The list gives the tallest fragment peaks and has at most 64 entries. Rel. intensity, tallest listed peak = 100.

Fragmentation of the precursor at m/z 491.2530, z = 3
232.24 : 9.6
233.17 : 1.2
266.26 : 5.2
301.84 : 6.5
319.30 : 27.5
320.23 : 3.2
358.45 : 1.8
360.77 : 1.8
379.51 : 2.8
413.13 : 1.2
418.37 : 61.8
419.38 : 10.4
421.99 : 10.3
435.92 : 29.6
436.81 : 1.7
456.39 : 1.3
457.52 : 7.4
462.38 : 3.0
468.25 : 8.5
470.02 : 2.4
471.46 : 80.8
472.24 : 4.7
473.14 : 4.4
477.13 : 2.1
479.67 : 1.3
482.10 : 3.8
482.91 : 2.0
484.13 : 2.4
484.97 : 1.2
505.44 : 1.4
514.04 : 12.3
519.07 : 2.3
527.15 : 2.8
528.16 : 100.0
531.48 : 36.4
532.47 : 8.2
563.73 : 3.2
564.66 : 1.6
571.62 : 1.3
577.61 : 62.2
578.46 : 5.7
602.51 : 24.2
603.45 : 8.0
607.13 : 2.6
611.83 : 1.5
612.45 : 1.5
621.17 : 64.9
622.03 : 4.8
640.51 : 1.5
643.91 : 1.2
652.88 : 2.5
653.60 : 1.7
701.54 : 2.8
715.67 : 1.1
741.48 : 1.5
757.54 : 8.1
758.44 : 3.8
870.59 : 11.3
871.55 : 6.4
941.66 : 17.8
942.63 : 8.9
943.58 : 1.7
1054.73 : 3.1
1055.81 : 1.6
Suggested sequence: DGHGGFWIALVSGR
Probability correct: 0.98
Monoisotopic mass: 1470.7368 Da | Backbone bonds with an ion: 6 of 13 | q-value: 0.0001 | Protein: Strictosidine synthase conserved region domain-containing protein (SELMODRAFT_136874, D8TCK9) | Protein positions: 260-273 | Residues whose order the peaks leave open: D1-W7, G13-R14
Identified fragments: y2 at 232.24; y5++ at 266.26; y6++ at 301.84; y3 at 319.30; b7++ at 379.51; y4 at 418.37; y4 M+1 at 419.38; b8++ at 435.92; b9-H2O++ at 462.38; b9++ at 471.46; b10-H2O++ at 519.07; b10++ at 528.16; y5 at 531.48; y5 M+1 at 532.47; b11++ at 577.61; y6 at 602.51; y6 M+1 at 603.45; b12++ at 621.17; b7 at 757.54; b7 M+1 at 758.44; b8 at 870.59; b8 M+1 at 871.55; b9 at 941.66; b9 M+1 at 942.63; b10 at 1054.73; b10 M+1 at 1055.81

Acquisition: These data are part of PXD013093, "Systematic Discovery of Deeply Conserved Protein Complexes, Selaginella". Organism of origin: Selaginella moellendorffii. Digest: trypsin. The data come from Orbitrap Fusion Lumos. Expect fragment mass errors of up to 0.5 m/z.